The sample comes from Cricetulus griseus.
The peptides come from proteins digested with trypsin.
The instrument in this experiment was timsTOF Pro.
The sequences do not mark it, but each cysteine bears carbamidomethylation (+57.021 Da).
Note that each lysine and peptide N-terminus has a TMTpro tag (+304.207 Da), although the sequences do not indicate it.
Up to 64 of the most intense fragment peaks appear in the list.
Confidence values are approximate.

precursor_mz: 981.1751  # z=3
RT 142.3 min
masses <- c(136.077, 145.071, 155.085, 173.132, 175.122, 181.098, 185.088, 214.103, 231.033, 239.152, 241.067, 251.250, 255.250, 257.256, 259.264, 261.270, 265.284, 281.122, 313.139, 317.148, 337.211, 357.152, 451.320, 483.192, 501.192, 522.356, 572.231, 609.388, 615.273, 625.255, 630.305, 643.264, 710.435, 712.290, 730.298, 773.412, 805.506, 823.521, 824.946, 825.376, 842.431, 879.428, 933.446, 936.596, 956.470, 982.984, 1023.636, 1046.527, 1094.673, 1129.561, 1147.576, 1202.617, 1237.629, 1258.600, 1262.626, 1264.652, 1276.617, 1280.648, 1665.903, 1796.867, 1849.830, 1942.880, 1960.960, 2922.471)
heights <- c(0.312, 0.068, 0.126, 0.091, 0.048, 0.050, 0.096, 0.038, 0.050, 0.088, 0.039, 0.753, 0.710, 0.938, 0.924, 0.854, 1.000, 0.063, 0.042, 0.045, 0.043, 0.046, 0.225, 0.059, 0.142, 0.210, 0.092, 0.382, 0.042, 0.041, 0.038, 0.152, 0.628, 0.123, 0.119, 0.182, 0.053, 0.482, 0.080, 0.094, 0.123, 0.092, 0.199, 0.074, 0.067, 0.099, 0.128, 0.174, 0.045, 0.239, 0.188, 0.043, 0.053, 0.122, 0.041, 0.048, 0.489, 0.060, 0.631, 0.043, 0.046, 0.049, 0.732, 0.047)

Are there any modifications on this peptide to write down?
Nope.

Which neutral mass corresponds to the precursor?
Computed: 2940.503 Da. Method: (m/z − 1.00728) × 3.

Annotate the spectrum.
136.077 Y immonium
451.320 y1+
501.192 internal PGSGSD
522.356 y2+
609.388 y3+
710.435 y4+
773.412 b4+
805.506 y5-H2O+
823.521 y5+
824.946 y15-NH3++
933.446 b5+
936.596 y6+
1023.636 y7+
1046.527 b6+
1094.673 y8+
1129.561 b7-H2O+
1147.576 b7+
1258.600 b8-H2O+
1276.617 b8+
1665.903 y15+

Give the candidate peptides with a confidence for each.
{"FASYCLTEPGSGSDAASLLTSAK": 0.99}

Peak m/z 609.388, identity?
What appears at m/z 609.388 is y3+, namely the last 3 residues (SAK), charge 1+.